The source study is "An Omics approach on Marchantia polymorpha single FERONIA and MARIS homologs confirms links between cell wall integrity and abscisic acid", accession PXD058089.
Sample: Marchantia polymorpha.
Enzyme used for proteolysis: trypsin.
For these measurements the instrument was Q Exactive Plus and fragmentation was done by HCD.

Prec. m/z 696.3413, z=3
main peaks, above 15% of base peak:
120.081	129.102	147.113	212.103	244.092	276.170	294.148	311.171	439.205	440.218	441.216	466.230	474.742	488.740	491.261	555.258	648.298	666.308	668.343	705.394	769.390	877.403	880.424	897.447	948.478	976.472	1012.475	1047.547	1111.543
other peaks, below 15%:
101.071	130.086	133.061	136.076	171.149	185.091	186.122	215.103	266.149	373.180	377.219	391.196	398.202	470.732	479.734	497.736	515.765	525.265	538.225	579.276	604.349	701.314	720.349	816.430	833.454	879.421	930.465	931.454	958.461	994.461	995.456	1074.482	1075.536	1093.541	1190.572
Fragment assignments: 147.113 (y1), 294.148 (y2), 441.216 (y3), 555.258 (y4), 668.343 (y5), 769.390 (y6), 897.447 (y7), 1012.475 (y8), 1111.543 (y9), 276.170 (b2), 391.196 (b3), 579.276 (b5), 666.308 (b6), 877.403 (b8), 439.205 (b8^2), 976.472 (b9), 488.740 (b9^2), 1075.536 (b10), 1190.572 (b11), 129.102 (y1-H2O), 130.086 (y1-NH3), 377.219 (y3-CH4SO), 491.261 (y4-CH4SO), 604.349 (y5-CH4SO), 705.394 (y6-CH4SO), 833.454 (y7-CH4SO), 880.424 (y7-NH3), 440.218 (y7-H2O^2), 994.461 (y8-H2O), 995.456 (y8-NH3), 497.736 (y8-H2O^2), 1093.541 (y9-H2O), 648.298 (b6-H2O), 958.461 (b9-H2O), 479.734 (b9-H2O^2), 948.478 (a9), 1047.547 (a10), 185.091 (internal SP), 212.103 (internal PN), 215.103 (internal VD), 244.092 (internal DQ), 311.171 (internal PNV), 398.202 (internal SPNV), 525.265 (internal PNVVD), 101.071 (immonium Q), 120.081 (immonium F)
Proposed sequence: FKDSTSPNVVDQTLNFM[+15.9949]K
Match confidence: 99%
Not ruled out: -
Molecular formula: C91H143N23O31S
Calculated monoisotopic mass: 2086.0041 Da
Mass error: -1.0 ppm
Matched intensity: 86%
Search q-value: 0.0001
Neutral mass: 2086.002 Da
Order not shown by the fragments: F1-K2, S4-T5, P7-N8